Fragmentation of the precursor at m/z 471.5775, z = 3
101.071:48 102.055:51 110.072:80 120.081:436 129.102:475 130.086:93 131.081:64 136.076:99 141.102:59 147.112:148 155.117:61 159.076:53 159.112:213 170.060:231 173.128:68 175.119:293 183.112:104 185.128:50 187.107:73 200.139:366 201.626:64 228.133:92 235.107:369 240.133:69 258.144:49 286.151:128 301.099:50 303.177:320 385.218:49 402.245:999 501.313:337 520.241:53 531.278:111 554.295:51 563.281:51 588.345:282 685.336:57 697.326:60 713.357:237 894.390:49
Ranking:
1. DFKEFGTSVVQR, 99%
Modified residues: none
Chemical formula: C63H97N17O20
Share of listed intensity explained: 68%
Protein match: Actin-related protein T2 (ACTRT2, Q8TDY3)
Residues: 363-374
Protein's organism: Homo sapiens
Observed mass: 1411.711 Da
Fragment matches:
101.071 → Imm-Q
102.055 → Imm-E
120.081 → Imm-F
131.081 → GT-CO internal
159.076 → GT internal
159.112 → SV-CO internal
175.119 → y1
187.107 → SV internal
200.139 → VQ-CO internal
201.626 → y3²⁺
228.133 → VQ internal
235.107 → a2
240.133 → KE-H2O internal
258.144 → KE internal
286.151 → y2-NH3
303.177 → y2
385.218 → y3-NH3
402.245 → y3
501.313 → y4
520.241 → b4
588.345 → y5
894.390 → b8-H2O

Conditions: Sample from Homo sapiens. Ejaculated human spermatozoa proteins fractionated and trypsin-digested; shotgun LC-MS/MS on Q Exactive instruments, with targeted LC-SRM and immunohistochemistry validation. Sample conditions: material: ejaculated spermatozoa. The method of fragmentation was HCD.